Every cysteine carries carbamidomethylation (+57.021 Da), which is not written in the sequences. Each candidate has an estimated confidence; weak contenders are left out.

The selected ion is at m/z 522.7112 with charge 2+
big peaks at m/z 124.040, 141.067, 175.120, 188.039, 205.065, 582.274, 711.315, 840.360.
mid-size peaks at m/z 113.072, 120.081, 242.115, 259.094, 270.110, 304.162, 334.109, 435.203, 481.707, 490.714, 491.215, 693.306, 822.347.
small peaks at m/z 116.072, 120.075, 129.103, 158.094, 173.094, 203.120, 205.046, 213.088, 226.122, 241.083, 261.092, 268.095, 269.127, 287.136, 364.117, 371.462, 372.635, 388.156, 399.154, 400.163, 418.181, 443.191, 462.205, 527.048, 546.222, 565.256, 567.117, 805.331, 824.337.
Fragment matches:
175.120: y1 +R
304.162: y2 +E
435.203: y3 +M
582.274: y4 +F
711.315: y5 +E
840.360: y6 +E
205.065: b2 +GM[Oxidation]
334.109: b3 +E
158.094: y1-NH3
287.136: y2-NH3
418.181: y3-NH3
693.306: y5-H2O
822.347: y6-H2O
141.067: b2-CH4SO
270.110: b3-CH4SO
399.154: b4-CH4SO
546.222: b5-CH4SO
490.714: p-CH4SO^2
241.083: int EE-H2O
259.094: int EE
261.092: int ME
120.081: Imm-F
491.215: p-CH4SO^2 13C
Peptide candidates:
- GM[Oxidation]EEFMER | firm
Mods: oxidation on M2; Calculated monoisotopic mass: 1043.4052 Da; Taxon: Homo sapiens

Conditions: The analysed material came from Homo sapiens. Enzymatic digestion was performed using trypsin. Fragmentation by HCD.